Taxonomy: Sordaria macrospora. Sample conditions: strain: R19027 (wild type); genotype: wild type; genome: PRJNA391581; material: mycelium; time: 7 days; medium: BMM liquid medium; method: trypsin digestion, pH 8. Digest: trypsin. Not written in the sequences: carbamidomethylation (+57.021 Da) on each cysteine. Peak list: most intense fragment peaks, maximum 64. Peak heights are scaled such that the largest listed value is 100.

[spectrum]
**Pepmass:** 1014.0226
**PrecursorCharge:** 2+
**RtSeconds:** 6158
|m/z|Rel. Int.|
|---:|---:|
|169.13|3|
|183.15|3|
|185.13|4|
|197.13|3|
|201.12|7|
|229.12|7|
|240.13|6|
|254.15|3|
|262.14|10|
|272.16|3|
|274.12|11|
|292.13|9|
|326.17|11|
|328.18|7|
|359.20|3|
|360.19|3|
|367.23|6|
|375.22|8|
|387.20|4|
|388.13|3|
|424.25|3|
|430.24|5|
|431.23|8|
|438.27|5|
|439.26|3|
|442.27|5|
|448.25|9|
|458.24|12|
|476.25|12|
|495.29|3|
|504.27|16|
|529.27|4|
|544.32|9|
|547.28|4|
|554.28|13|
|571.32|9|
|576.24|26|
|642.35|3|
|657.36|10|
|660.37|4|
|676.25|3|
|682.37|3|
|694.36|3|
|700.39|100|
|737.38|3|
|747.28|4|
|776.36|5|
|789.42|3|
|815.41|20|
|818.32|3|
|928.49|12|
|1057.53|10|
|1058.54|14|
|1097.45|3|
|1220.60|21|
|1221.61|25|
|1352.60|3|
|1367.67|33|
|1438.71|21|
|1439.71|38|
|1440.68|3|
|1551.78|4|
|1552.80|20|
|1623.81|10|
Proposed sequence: FGSLALAFYELDPVEIDK (secure, 99%)
Theoretical neutral mass: 2026.0299 Da; Explained intensity: 66%; Bonds covered: 12 of 17; Organism: Sordaria macrospora; Observed mass: 2026.031 Da
Interpreted peaks: 262.14 y2 | 375.22 y3 | 504.27 y4 | 700.39 y6 | 815.41 y7 | 928.49 y8 | 1057.53 y9 | 529.27 y9^2 | 1220.60 y10 | 1367.67 y11 | 1438.71 y12 | 1551.78 y13 | 292.13 b3 | 476.25 b5 | 660.37 b7 | 682.37 y6-18 | 274.12 b3-18 | 387.20 b4-18 | 458.24 b5-18 | 571.32 b6-18 | 642.35 b7-18 | 789.42 b8-18 | 448.25 a5 | 169.13 int. PV-28 | 185.13 int. LA | 197.13 int. PV | 201.12 int. SL | 229.12 int. LD | 254.15 int. SLA-18 | 272.16 int. SLA | 326.17 int. LDP | 439.26 int. PVEI | 554.28 int. PVEID | 1221.61 y10 13C